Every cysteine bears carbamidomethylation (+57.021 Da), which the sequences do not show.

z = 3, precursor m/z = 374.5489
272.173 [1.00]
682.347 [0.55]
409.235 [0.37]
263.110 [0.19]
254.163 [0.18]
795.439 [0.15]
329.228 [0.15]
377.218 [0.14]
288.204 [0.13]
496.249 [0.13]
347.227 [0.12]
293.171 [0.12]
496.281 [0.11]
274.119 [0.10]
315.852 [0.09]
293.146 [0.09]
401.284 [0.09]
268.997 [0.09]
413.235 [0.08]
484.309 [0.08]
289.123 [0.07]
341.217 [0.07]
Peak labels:
y2	272.173
y3	409.235
y5	682.347
y6	795.439
y2-H2O	254.163
internal SW	274.119
internal VQL	341.217
Ranking:
* VVQLSWHPR [0.99]
Mods: none | Calculated mass: 1120.6142 Da | Explained intensity: 59% | Bond coverage: 4 of 8 | From protein: procollagen-proline 4-dioxygenase (LOC123428378, A0A8I6WRJ2) | Location: 43-51 | Protein's organism: Hordeum vulgare | Order not fixed by the main ion series: V1-Q3, S5-W6, P8-R9

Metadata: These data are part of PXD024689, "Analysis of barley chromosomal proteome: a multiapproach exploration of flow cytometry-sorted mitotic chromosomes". This one is from Hordeum vulgare. Sample conditions: strain: Morex. Protease: trypsin. Spectra from maXis.